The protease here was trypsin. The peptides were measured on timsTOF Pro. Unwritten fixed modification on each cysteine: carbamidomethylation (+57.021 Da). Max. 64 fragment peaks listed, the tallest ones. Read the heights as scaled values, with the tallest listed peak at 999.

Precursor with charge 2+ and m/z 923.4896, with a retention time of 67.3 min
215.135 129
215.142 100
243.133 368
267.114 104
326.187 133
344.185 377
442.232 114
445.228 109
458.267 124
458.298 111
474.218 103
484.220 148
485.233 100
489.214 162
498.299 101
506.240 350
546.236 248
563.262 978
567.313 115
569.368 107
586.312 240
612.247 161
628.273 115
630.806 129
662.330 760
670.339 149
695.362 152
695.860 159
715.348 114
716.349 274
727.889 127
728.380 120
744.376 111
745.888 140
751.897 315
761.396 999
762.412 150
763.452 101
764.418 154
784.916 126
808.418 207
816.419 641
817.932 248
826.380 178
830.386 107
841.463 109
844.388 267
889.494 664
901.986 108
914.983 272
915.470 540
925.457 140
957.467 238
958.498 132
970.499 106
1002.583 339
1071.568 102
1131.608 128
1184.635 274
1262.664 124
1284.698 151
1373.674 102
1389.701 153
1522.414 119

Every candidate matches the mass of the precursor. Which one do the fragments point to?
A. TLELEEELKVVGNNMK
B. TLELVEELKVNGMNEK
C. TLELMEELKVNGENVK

A
Matched b and y ions stand at 20 for A, 6 for B and 6 for C.

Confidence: confident, 99%
Peak assignments: 215.142 -> b(2) | 243.133 -> int. LE | 344.185 -> b(3) | 489.214 -> y(4)-NH3 | 506.240 -> y(4) | 546.236 -> y(5)-NH3 | 563.262 -> y(5) | 586.312 -> b(5) | 662.330 -> y(6) | 695.362 -> y(12) 2+ | 695.860 -> y(12) 2+ M+1 | 715.348 -> b(6) | 727.889 -> b(13) 2+ | 744.376 -> y(7)-NH3 | 751.897 -> y(13) 2+ | 761.396 -> y(7) | 784.916 -> b(14) 2+ | 816.419 -> y(14) 2+ | 826.380 -> b(7)-H2O | 844.388 -> b(7) | 889.494 -> y(8) | 914.983 -> precursor-NH3 2+ | 957.467 -> b(8) | 1002.583 -> y(9) | 1131.608 -> y(10) | 1184.635 -> b(10) | 1389.701 -> y(12)